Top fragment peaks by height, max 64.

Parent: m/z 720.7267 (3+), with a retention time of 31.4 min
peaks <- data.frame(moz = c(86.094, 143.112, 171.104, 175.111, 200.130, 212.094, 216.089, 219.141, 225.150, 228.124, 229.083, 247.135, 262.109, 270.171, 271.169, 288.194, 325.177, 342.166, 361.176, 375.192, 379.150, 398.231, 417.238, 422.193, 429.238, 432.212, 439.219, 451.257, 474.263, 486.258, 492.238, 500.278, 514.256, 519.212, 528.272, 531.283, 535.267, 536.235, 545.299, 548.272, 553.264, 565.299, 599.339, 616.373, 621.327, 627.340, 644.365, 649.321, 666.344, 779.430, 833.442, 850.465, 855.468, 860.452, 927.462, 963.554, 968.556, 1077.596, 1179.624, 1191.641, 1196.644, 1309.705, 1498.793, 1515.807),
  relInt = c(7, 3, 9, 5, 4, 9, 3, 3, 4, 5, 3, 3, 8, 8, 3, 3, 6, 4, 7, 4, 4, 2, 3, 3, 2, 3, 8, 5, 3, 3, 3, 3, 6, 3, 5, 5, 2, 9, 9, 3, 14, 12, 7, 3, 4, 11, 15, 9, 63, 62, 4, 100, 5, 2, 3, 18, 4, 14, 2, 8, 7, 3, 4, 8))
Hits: {"VAVFNLPNLNNLAITNYIR via the M+1 peak": "90%"}
Explained intensity: 72%
Fragment assignments: imm L/I (86.094) | y(2)-NH3 (271.169) | y(2) (288.194) | b(4) (417.238) | y(3) (451.257) | internal VFNL (474.263) | internal ITNY (492.238) | b(5)-NH3 (514.256) | b(5) (531.283) | y(4)-NH3 (548.272) | internal PNLNN (553.264) | y(4) (565.299) | a(6) (616.373) | b(6)-NH3 (627.340) | b(6) (644.365) | y(5)-NH3 (649.321) | y(5) (666.344) | y(6) (779.430) | y(7)-NH3 (833.442) | y(7) (850.465) | b(8) (855.468) | y(8) (963.554) | b(9) (968.556) | y(9) (1077.596) | b(11)-NH3 (1179.624) | y(10) (1191.641) | b(11) (1196.644) | b(12) (1309.705) | y(13)-NH3 (1498.793) | y(13) (1515.807)

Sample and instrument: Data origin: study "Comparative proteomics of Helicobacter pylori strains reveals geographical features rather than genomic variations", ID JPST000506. Sample details: organism: Helicobacter pylori. Proteins were cut into peptides with trypsin.